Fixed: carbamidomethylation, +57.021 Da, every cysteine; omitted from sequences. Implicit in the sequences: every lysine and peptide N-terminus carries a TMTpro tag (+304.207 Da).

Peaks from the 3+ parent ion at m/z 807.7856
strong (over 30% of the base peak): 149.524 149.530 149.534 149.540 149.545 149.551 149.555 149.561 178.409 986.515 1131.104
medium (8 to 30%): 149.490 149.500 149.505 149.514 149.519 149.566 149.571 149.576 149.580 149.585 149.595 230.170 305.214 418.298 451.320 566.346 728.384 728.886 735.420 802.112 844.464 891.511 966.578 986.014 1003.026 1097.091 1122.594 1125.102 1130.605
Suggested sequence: ISTEVGITNVDLSTVDK plus a sodium ion in place of a proton (+21.982 Da), site not determined
How sure: 0.40
Measured neutral mass: 2420.335 Da
Peaks accounted for:
y1: 451.320
y2: 566.346
y6: 966.578
b1: 418.298
b4: 735.420
b6: 891.511
prec-NH3+++: 802.112
whole tag: 305.214

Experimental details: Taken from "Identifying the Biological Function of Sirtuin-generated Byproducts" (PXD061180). This one is from Homo sapiens. Digestion: trypsin. Peptides were fragmented with HCD and the spectra were recorded on Orbitrap Fusion Lumos.